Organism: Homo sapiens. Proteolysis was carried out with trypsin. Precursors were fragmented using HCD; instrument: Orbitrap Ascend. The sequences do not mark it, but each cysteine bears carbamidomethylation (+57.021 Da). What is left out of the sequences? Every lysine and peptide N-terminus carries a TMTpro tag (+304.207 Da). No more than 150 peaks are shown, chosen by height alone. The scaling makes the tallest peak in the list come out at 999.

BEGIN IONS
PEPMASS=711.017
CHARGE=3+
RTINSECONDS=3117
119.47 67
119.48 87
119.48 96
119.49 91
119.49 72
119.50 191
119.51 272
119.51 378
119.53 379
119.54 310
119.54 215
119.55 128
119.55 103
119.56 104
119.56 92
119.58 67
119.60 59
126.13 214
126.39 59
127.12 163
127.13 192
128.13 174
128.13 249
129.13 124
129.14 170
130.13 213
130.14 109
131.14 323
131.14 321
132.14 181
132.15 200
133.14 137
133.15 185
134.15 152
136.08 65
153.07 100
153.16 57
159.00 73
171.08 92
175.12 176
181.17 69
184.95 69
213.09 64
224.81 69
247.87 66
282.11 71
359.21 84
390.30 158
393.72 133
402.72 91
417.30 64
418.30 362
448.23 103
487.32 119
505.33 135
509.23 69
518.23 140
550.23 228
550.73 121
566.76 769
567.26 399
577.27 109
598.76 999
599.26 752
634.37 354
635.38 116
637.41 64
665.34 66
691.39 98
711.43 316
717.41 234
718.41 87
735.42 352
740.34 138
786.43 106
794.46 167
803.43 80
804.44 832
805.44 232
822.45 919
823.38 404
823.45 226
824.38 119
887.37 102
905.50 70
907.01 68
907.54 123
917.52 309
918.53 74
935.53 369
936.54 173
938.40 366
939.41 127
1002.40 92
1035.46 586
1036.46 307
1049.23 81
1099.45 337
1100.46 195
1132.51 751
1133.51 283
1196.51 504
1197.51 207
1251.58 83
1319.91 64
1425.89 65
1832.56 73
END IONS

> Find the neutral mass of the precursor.
With 1.00728 as the proton mass, (m/z − 1.00728) × 3 = 2130.029 Da.

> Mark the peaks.
598.76  y_9++
822.45  b_5
804.44  b_5-H2O
566.76  y_9-CH4SO++
599.26  y_9++ 13C
1132.51  y_9-CH4SO
1035.46  y_8-CH4SO
1196.51  y_9
823.38  y_6-CH4SO
567.26  y_9-CH4SO++ 13C
935.53  b_6
938.40  y_7-CH4SO
418.30  b_1
634.37  b_3
735.42  b_4
1099.45  y_8
131.14  reporter ion
131.14  reporter ion
917.52  b_6-H2O
1036.46  y_8-CH4SO 13C
1133.51  y_9-CH4SO 13C
128.13  reporter ion
717.41  b_4-H2O
805.44  b_5-H2O 13C
550.23  y_8++
823.45  b_5 13C
126.13  reporter ion
130.13  reporter ion
1197.51  y_9 13C
132.15  reporter ion
1100.46  y_8 13C
127.13  reporter ion
133.15  reporter ion
132.14  reporter ion
175.12  y_1
128.13  reporter ion
936.54  b_6 13C
129.14  reporter ion
794.46  a_5
127.12  reporter ion
390.30  a_1
134.15  reporter ion
518.23  y_8-CH4SO++
740.34  y_5
133.14  reporter ion
505.33  b_2
939.41  y_7-CH4SO 13C
129.13  reporter ion
907.54  a_6
550.73  y_8++ 13C
487.32  b_2-H2O
824.38  y_6-CH4SO 13C
635.38  b_3 13C
130.14  reporter ion
577.27  y_4
448.23  y_3
887.37  y_6
1002.40  y_7
718.41  b_4-H2O 13C
918.53  b_6-H2O 13C
136.08  imm. Y
213.09  internal PD

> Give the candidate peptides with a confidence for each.
ISETSLPPDM(ox)YECLR
Posterior probability: 99%

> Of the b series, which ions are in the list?
b1, b2, b3, b4, b5 and b6.

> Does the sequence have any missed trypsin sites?
No.

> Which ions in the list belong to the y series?
y1, y3, y4, y5, y6, y7, y8 and y9.